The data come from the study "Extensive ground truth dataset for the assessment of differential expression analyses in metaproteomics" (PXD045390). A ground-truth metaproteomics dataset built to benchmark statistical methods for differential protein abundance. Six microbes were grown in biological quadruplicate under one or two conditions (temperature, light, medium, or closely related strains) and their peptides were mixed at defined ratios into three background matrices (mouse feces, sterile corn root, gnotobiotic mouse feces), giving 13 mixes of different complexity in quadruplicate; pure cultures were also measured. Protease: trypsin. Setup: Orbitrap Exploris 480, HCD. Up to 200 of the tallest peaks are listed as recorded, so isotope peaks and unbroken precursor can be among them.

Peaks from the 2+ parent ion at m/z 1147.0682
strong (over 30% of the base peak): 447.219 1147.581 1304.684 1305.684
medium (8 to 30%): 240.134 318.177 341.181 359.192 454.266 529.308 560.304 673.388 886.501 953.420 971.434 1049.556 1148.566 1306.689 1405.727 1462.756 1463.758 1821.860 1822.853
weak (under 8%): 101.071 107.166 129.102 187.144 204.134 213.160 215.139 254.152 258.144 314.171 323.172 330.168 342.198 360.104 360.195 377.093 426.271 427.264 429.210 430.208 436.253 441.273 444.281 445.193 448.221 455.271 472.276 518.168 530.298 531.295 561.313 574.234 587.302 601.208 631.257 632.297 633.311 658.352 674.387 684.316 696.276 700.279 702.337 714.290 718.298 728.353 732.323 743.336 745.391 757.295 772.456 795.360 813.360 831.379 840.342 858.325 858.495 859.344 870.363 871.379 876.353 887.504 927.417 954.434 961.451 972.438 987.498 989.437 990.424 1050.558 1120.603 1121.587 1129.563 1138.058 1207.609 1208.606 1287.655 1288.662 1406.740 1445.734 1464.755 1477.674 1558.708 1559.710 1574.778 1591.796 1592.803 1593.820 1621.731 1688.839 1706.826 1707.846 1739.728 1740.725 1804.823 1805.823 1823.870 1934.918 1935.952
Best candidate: GSITIDDEGTPSAYNVLIENGK (almost certain, 99%)
Modifications: none | Calculated mass: 2292.1121 Da | Error: +4.2 ppm | Matched intensity: 70% | Cleavages seen: 17 of 21 | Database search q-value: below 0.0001 | Observed mass: 2292.122 Da
Peak annotations: 129.10 (y1-H2O), 187.14 (internal IT-CO), 204.13 (y2), 213.16 (internal VL), 215.14 (internal IT), 240.13 (b3-H2O), 258.14 (b3), 318.18 (y3), 330.17 (internal TID), 341.18 (b4-H2O), 359.19 (b4), 360.10 (internal DDE), 360.20 (b4 iso1), 429.21 (y4-H2O), 444.28 (a5), 445.19 (internal TIDD), 447.22 (y4), 448.22 (internal AYNV), 454.27 (b5-H2O), 455.27 (b5-H2O iso1), 472.28 (b5), 560.30 (y5), 587.30 (b6), 673.39 (y6), 674.39 (y6 iso1), 684.32 (b7-H2O), 702.34 (b7), 772.46 (y7), 813.36 (b8-H2O), 831.38 (b8), 886.50 (y8), 887.50 (y8 iso1), 961.45 (a10), 971.43 (b10-H2O), 972.44 (b10-H2O iso1), 989.44 (b10), 1049.56 (y9), 1050.56 (y9 iso1), 1120.60 (y10), 1138.06 (prec-H2O 2+), 1287.66 (y12-NH3), 1288.66 (y12-NH3 iso1), 1304.68 (y12), 1305.68 (y12 iso1), 1306.69 (y12 iso2), 1405.73 (y13), 1406.74 (y13 iso1), 1445.73 (y14-NH3), 1462.76 (y14), 1463.76 (y14 iso1), 1464.76 (y14 iso2), 1574.78 (y15-NH3), 1591.80 (y15), 1592.80 (y15 iso1), 1593.82 (y15 iso2), 1706.83 (y16), 1804.82 (y17-NH3), 1805.82 (y17-NH3 iso1), 1821.86 (y17), 1822.85 (y17 iso1), 1823.87 (y17 iso2), 1934.92 (y18)